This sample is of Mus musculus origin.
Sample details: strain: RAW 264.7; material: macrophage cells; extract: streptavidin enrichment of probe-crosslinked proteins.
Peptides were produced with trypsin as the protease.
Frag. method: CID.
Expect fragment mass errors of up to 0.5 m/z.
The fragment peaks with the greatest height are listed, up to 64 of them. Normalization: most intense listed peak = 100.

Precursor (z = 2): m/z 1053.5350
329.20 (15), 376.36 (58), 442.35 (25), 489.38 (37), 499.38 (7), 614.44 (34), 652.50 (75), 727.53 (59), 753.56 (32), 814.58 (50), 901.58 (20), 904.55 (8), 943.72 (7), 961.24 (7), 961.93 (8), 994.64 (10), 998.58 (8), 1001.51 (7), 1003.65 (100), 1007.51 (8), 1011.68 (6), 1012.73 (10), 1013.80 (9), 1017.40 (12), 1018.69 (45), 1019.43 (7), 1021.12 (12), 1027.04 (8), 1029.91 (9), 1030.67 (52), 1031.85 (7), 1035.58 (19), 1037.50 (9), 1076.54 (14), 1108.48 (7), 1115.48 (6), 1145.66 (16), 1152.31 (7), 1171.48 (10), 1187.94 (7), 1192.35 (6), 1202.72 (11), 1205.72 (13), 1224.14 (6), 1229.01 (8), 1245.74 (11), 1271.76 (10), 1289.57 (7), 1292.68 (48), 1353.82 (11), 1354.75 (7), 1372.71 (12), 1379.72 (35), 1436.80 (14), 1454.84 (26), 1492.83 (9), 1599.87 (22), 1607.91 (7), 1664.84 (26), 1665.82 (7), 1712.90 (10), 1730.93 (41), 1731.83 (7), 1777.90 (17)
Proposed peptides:
#1 (tmt)-VLGDLSSEDGC(triox)TYLK(tmt) - 0.90
Chemical formula: C84[13C]8H150N18[15N]2O33S | Calculated monoisotopic mass: 2105.0604 Da | Bond coverage: 14 of 14 | Protein match: Methylcrotonoyl-CoA carboxylase subunit alpha, mitochondrial (Mccc1, Q99MR8) | Species: Mus musculus | Precursor neutral mass: 2105.055 Da | Stretches of unproven order: none
Assigned peaks:
mz,ion
329.20,b1
376.36,y1
442.35,b2
489.38,y2
499.38,b3
614.44,b4
652.50,y3
727.53,b5
753.56,y4
814.58,b6
901.58,b7
904.55,y5
1012.73,b8-H2O
1030.67,b8
1031.85,b8 13C
1076.54,y7
1145.66,b9
1202.72,b10
1205.72,y8
1292.68,y9
1353.82,b11
1354.75,b11 13C
1379.72,y10
1436.80,b12-H2O
1454.84,b12
1492.83,y11
1599.87,b13-H2O
1607.91,y12
1664.84,y13
1665.82,y13 13C
1712.90,b14-H2O
1730.93,b14
1731.83,b14 13C
1777.90,y14